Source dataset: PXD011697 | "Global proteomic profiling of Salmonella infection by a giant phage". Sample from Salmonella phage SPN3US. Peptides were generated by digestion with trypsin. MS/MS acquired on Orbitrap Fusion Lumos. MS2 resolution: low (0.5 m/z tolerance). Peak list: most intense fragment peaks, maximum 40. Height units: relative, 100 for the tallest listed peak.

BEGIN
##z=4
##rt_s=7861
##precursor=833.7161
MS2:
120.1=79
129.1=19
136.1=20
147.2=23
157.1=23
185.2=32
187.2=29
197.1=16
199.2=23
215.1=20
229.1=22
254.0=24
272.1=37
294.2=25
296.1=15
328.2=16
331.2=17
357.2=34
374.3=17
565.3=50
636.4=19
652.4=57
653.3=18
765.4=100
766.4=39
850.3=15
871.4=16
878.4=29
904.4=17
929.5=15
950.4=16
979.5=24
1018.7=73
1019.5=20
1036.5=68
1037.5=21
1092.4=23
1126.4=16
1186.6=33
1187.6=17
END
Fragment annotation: 147.2: y1 +K; 294.2: y2 +F; 565.3: y5 +GTL; 652.4: y6 +S; 765.4: y7 +I; 878.4: y8 +I; 979.5: y9 +T; 1036.5: y10 +G; 185.2: b2 +LA; 272.1: b3 +S; 871.4: b9; 1186.6: b12 +VTD; 904.4: b18 2+; 636.4: b19 3+ +V; 1018.7: b20 2+ +E; 1092.4: b21 2+ +F; 129.1: y1-H2O; 254.0: b3-H2O; 157.1: a2; 120.1: Imm-F; 653.3: y6 isotope; 766.4: y7 isotope; 1037.5: y10 isotope; 1187.6: b12 isotope
Rank 1: LASADGIDKVTDPTKPVVVEFLGTIISGTLFK - very strong
Mods: none; Chemical formula: C153H251N35O47; Theoretical neutral mass: 3330.8327 Da; Error: +0.8 ppm; Matched intensity: 74%; Cleavages seen: 16 of 31; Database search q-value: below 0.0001; Source protein: Receptor-recognising protein Gp38 domain-containing protein (SPN3US_0155, G5DEP8); Location: 575-606; Protein's organism: Salmonella phage; Measured neutral mass: 3330.835 Da; Order not fixed by the main ion series: L1-A2, A4-K9, V10-D12, P13-V18, G28-L30